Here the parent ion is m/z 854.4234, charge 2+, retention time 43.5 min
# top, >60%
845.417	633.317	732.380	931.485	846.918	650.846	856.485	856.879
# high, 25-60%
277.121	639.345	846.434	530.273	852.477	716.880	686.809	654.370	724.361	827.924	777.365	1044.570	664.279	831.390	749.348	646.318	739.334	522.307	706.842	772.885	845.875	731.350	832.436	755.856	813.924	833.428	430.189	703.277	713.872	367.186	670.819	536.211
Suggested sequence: FEMQQLAQVSQEAAK
Posterior probability: 0.99
Other contenders: -
Mods: none
Molecular formula: C73H118N20O25S
Error: +1.4 ppm
Share of listed intensity explained: 34%
Bond coverage: 7 of 14
Precursor neutral mass: 1706.832 Da
Order not fixed by the main ion series: F1-E2, A7-Q8, S10-K15
Fragment assignments:
633.317 y_6
732.380 y_7
931.485 y_9
1044.570 y_10
650.846 y_12^2
277.121 b_2
536.211 b_4
664.279 b_5
777.365 b_6
845.417 precursor-H2O^2

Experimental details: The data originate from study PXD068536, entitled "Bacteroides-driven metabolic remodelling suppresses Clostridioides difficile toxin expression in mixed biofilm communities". Material from Phocaeicola dorei CL02T00C15 was analysed. Experimental condition: strain: CL02T00C15; medium: SAB+ broth. enzyme=trypsin. Measurements were performed with timsTOF Pro as the instrument.